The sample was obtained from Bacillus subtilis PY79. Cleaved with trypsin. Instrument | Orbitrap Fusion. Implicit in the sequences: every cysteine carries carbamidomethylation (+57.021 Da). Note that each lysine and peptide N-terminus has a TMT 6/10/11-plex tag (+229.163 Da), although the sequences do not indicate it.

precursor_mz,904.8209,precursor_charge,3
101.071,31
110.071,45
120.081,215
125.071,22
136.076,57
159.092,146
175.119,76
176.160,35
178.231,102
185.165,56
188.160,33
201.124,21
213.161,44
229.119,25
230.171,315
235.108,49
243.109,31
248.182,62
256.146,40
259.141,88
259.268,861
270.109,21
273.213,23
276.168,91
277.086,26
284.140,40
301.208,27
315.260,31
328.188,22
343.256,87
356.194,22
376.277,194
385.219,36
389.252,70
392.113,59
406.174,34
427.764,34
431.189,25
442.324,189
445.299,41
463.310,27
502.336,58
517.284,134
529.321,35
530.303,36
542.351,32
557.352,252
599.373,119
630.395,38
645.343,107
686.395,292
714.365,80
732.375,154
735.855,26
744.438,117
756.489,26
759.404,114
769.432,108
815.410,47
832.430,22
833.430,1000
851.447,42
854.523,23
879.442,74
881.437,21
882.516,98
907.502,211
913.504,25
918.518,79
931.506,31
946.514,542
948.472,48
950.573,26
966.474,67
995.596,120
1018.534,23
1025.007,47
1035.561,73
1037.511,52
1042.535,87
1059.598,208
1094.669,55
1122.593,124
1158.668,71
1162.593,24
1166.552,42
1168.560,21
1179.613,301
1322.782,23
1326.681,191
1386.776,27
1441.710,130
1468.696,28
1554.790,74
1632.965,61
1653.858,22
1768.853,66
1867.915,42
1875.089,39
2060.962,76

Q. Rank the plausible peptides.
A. LVN(+0.98)EM(+15.99)ILVLDFGSQYNQLITR, 0.99

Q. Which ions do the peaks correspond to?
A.
- imm(Q), 101.07
- imm(F), 120.08
- imm(Y), 136.08
- y1+, 175.12
- internal LV-CO, 185.17
- internal LD-CO, 201.12
- internal LV, 213.16
- internal LD, 229.12
- cleaved tag, 230.17
- internal NQ, 243.11
- y2-NH3+, 259.14
- y2+, 276.17
- internal EM(+15.99), 277.09
- a1+, 315.26
- internal VLD, 328.19
- b1+, 343.26
- internal NQL, 356.19
- y3+, 389.25
- internal N(+0.98)EM(+15.99), 392.11
- internal QYN, 406.17
- b2+, 442.32
- y4+, 502.34
- b3+, 557.35
- y5+, 630.40
- b4+, 686.40
- y6+, 744.44
- b5-CH4SO+, 769.43
- b5+, 833.43
- b6-CH4SO+, 882.52
- y7+, 907.50
- a6+, 918.52
- y16-H2O++, 931.51
- b6+, 946.51
- b7-CH4SO+, 995.60
- y8-NH3+, 1018.53
- y8+, 1035.56
- b7+, 1059.60
- b8-CH4SO+, 1094.67
- y9+, 1122.59
- b8+, 1158.67
- y10-NH3+, 1162.59
- y10+, 1179.61
- b10-CH4SO+, 1322.78
- y11+, 1326.68
- b10+, 1386.78
- y12+, 1441.71
- y13+, 1554.79
- y14+, 1653.86

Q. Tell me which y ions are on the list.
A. y1, y2, y3, y4, y5, y6, y7, y8, y9, y10, y11, y12, y13 and y14.